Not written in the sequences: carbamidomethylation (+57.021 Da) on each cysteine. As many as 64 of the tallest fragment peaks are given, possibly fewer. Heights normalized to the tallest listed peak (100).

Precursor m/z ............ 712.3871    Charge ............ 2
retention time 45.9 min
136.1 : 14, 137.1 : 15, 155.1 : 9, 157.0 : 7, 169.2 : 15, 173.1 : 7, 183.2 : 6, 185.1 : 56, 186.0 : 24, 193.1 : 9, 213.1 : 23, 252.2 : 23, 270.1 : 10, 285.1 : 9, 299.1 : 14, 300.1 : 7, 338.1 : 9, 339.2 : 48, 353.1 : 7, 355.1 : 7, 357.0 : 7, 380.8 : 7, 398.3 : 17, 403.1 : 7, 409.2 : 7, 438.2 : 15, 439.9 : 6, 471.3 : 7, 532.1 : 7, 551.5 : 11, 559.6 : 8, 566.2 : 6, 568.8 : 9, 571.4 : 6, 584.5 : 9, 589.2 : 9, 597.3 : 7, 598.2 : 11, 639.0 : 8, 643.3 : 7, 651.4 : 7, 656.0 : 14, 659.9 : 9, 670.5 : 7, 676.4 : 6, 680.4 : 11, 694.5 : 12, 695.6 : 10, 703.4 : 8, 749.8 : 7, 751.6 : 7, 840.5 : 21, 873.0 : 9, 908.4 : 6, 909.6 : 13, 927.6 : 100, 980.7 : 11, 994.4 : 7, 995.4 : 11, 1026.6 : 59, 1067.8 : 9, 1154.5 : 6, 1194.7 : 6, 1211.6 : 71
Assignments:
- y1 +K(+8), 155.1
- y3 +SP, 339.2
- y4 +V, 438.2
- y5 +L, 551.5
- y6 +E, 680.4
- y7 +C, 840.5
- y8 +S, 927.6
- y9 +V, 1026.6
- y11 +GQ, 1211.6
- b2 +VL, 213.1
- b3 +G, 270.1
- b4 +Q, 398.3
- b6 +VS, 584.5
- y1-H2O, 137.1
- y8-H2O, 909.6
- y10-H2O²⁺, 568.8
- y11-NH3, 1194.7
- y11-H2O²⁺, 597.3
- b6-H2O, 566.2
- a2, 185.1
- y2 or b3-H2O, 252.2
- prec-H2O²⁺, 703.4
Candidates, best first:
#1 VLGQVSCELVSPK(+8): very strong
PTMs: a heavy SILAC label on K13
Molecular formula: C55[13C]6H106N14[15N]2O20S
Backbone bonds with an ion: 10 of 12
Taxon: Homo sapiens

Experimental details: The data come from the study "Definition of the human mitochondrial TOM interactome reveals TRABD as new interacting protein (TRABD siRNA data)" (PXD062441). The sample derives from Homo sapiens. Recorded for this sample: strain: HEK293 Flp-In T-REx; material: whole cell lysate; medium: SILAC DMEM high glucose with 10% dialyzed FBS; time: 72 h after siRNA transfection; silac mix: TRABD siRNA versus non-targeting siRNA. Protease used: trypsin. Spectra were recorded on Orbitrap Ascend using HCD fragmentation. Low-resolution MS/MS; allow 0.5 m/z on fragment masses.